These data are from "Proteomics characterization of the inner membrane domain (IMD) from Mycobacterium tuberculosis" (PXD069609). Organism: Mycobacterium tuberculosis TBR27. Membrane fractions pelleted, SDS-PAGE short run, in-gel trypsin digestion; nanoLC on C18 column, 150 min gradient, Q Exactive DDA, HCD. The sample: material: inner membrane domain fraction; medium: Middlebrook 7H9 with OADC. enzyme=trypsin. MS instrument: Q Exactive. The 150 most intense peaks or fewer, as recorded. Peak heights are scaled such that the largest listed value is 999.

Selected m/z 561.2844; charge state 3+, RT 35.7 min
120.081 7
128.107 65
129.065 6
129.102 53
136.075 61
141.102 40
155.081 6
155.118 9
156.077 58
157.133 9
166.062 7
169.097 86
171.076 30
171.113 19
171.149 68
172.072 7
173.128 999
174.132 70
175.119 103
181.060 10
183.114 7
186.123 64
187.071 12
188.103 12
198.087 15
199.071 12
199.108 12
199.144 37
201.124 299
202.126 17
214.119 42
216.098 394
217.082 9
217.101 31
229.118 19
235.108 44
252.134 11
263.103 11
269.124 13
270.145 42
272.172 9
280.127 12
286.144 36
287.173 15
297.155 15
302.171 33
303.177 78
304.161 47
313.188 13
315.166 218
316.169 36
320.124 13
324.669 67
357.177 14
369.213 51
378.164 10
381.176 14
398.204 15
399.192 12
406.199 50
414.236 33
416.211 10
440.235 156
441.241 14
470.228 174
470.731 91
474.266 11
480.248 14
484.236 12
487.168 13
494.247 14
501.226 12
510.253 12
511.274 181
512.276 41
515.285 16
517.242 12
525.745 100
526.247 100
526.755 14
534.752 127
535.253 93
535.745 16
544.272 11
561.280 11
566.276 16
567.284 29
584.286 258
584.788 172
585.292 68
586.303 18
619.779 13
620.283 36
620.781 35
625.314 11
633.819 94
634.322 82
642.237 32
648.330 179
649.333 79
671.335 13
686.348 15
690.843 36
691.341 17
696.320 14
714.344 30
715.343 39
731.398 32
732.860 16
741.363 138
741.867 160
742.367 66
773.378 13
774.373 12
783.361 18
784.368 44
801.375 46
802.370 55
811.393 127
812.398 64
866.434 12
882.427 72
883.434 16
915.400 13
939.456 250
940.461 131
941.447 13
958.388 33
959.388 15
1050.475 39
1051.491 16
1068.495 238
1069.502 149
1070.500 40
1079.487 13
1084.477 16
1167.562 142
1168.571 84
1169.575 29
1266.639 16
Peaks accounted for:
ion	m/z
y1 +R	175.119
y2 +Q	303.177
y3 +H	440.235
y4 +A	511.274
y5 +H	648.330
y5(2+)	324.669
y6 +Y	811.393
y6(2+)	406.199
y7 +A	882.427
y8 +G	939.456
y8(2+)	470.228
y9 +E	1068.495
y9(2+)	534.752
y10 +V	1167.562
y10(2+)	584.286
y11 +V	1266.639
y11(2+)	633.819
y12(2+) +N	690.843
y13(2+) +T	741.363
b2 +TV	201.124
b3 +T	302.171
b4 +N	416.211
b5 +V	515.285
y4-NH3	494.247
y9-H2O	1050.475
y9-H2O(2+)	525.745
y11-NH3(2+)	625.314
y13-NH3(2+)	732.860
b2-H2O	183.114
b4-H2O	398.204
b4-NH3	399.192
a2	173.128
prec(3+)	561.280
int GA	129.065
int VV-CO	171.149
int NV-CO	186.123
int EG	187.071
int TN-CO	188.103
int TN-H2O	198.087
int VV	199.144
int NV	214.119
int TN	216.098
int VE	229.118
int AY	235.108
int VEG	286.144
int VTN-H2O	297.155
int NVV	313.188
int VTN	315.166
int VEGA	357.177
int VTNV	414.236
imm(Y)	136.075
a2 isotope	174.132
b2 isotope	202.126
int TN isotope	217.101
int VTN isotope	316.169
y3 isotope	441.241
y8(2+) isotope	470.731
y4 isotope	512.276
y9-H2O(2+) isotope	526.247
y9-H2O(2+) 2nd isotope	526.755
y9(2+) isotope	535.253
y10(2+) isotope	584.788
y10(2+) 2nd isotope	585.292
y11(2+) isotope	634.322
y5 isotope	649.333
y12(2+) isotope	691.341
y13(2+) isotope	741.867
y13(2+) 2nd isotope	742.367
y6 isotope	812.398
y7 isotope	883.434
y8 isotope	940.461
y9-H2O isotope	1051.491
y9 isotope	1069.502
y9 2nd isotope	1070.500
y10 isotope	1168.571
y10 2nd isotope	1169.575
First choice: TVTNVVEGAYHAHQR, probability 99%
Mods: none; Calculated monoisotopic mass: 1680.8332 Da; Bond coverage: 13 of 14; Neutral mass: 1680.831 Da